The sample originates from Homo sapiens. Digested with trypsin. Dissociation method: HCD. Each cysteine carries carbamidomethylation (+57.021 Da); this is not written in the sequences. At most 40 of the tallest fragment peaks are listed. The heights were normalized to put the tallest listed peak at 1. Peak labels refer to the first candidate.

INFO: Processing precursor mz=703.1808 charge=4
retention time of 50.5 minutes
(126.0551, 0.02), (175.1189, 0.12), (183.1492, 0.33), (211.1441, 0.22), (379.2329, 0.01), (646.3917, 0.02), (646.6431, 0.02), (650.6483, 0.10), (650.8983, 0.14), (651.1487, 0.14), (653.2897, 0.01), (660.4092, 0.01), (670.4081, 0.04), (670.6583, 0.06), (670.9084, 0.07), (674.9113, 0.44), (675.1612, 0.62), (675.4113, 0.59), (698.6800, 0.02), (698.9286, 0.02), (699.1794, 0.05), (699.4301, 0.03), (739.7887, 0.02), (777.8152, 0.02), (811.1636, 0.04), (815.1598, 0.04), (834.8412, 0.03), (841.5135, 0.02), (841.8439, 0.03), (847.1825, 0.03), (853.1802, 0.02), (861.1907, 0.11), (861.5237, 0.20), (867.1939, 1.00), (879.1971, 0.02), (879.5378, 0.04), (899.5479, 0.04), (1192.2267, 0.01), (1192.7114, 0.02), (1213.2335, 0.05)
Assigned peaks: {"y1": 175.12, "y17(3+)": 739.79, "y19(3+)": 811.16, "y20(3+)": 834.84, "y21(3+)": 867.19, "y21(4+)": 650.65, "y22(3+)": 899.55, "y22(4+)": 674.91, "b2": 211.14, "b4": 379.23, "b22(3+)": 879.20, "b11-H2O": 1192.71, "b12-H2O(2+)": 646.39, "a2": 183.15, "parent-H2O(4+)": 698.68, "parent-NH3(4+)": 698.93, "y21(4+)+i": 650.90, "y21(4+)+2i": 651.15, "y22(4+)+i": 675.16, "y22(4+)+2i": 675.41, "parent-NH3(4+)+i": 699.18, "parent-NH3(4+)+2i": 699.43, "b22(3+)+i": 879.54}
Proposed sequence: LPPATLTLKQFVRRQQVLLLYRR, 90%
Modified residues: none; Elemental formula: C130H221N39O30; Theoretical neutral mass: 2808.6967 Da; Neutral mass: 2808.694 Da; Order taken from the database: T5-L6, T7-R22